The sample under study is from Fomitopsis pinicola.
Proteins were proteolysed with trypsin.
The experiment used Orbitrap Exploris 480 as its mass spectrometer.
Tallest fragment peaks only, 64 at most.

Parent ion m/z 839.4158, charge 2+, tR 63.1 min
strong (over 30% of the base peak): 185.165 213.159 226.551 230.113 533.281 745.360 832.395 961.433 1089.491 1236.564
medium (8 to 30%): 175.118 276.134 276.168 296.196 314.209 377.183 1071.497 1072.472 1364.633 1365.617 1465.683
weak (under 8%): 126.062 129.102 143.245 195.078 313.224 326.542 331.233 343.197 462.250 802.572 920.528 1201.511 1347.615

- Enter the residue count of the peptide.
  The peptide is 14 residues long.

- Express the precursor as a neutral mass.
  Neutral mass: 1676.817 Da; formula: (m/z − 1.00728) × 2.

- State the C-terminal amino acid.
  R (arginine).

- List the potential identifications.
  VLTQFQESPDAWTR - firm

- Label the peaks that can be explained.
  y1 = 175.12, y2 = 276.17, y3 = 462.25, y4 = 533.28, y6 = 745.36, y7 = 832.40, y8 = 961.43, y9 = 1089.49, y10 = 1236.56, y11 = 1364.63, y12 = 1465.68, b2 = 213.16, b3 = 314.21, y9-H2O = 1071.50, y9-NH3 = 1072.47, y11-NH3 = 1347.62, b3-H2O = 296.20, a2 = 185.17, int TQ = 230.11, int QF = 276.13, int LTQ = 343.20, int TQF = 377.18

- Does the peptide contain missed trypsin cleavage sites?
  Zero missed sites.

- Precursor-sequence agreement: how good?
  Calculated m/z: 839.4152; error: +0.7 ppm.